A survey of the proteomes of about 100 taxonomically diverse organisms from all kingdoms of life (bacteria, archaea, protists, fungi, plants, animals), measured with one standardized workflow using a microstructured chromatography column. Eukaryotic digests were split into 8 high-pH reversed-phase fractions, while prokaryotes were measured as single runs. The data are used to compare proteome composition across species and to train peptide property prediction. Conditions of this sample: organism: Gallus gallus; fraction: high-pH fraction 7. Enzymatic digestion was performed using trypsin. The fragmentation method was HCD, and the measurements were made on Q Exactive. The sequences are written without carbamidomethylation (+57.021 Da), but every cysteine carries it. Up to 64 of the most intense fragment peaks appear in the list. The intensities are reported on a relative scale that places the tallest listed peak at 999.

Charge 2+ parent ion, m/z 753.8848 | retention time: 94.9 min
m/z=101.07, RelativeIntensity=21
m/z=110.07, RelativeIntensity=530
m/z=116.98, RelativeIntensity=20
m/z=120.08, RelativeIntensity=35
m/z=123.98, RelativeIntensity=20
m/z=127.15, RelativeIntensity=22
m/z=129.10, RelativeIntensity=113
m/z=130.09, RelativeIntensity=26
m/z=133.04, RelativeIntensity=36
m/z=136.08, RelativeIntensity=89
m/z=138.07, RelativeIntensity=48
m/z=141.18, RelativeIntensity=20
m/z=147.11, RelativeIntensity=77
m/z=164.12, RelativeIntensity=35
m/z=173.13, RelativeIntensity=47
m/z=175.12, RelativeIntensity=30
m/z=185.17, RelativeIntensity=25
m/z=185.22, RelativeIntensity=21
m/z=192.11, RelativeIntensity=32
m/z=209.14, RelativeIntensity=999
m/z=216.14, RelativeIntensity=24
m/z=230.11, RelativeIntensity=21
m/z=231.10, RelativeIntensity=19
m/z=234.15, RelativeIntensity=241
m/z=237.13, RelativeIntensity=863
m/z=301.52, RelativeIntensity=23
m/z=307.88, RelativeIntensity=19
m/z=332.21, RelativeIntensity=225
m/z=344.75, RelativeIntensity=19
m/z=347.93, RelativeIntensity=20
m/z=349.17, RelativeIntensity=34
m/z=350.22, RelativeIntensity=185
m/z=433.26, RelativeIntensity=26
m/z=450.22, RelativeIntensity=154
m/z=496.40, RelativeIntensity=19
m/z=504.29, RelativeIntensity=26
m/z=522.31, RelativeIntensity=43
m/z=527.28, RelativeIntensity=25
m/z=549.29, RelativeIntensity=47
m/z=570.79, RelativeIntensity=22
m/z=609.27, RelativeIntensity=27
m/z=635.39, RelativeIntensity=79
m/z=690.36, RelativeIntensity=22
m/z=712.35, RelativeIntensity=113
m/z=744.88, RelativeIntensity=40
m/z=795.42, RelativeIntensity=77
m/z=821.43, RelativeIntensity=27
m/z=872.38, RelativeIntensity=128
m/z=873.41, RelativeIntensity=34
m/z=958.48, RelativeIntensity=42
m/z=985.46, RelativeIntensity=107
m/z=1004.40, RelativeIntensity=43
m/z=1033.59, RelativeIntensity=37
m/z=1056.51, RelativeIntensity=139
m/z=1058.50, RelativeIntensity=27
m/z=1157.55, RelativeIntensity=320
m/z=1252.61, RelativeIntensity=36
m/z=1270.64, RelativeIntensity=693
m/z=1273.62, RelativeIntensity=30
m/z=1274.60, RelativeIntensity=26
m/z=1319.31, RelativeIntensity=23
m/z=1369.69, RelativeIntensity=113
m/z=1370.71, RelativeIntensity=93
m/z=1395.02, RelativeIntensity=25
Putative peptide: HVITAICYVTDSK
Estimated confidence: almost certain
Modifications: only the fixed ones
Molecular formula: C66H107N17O21S
Mass error: +0.2 ppm
Explained intensity: 86%
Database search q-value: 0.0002
Source protein: Diphthine--ammonia ligase (DPH6, A0A8V0XTU5)
Taxon: Gallus gallus
Residues the ladder does not order: none
Ion assignments:
110.07,imm. H
129.10,y1-H2O
130.09,y1-NH3
133.04,imm. C(cam)
136.08,imm. Y
147.11,y1
209.14,a2
216.14,y2-H2O
234.15,y2
237.13,b2
332.21,b3-H2O
349.17,y3
350.22,b3
433.26,b4-H2O
450.22,y4
504.29,b5-H2O
522.31,b5
549.29,y5
635.39,b6
712.35,y6
744.88,precursor-H2O++
795.42,b7
872.38,y7
958.48,b8
985.46,y8
1056.51,y9
1157.55,y10
1252.61,y11-H2O
1270.64,y11
1273.62,b11
1369.69,y12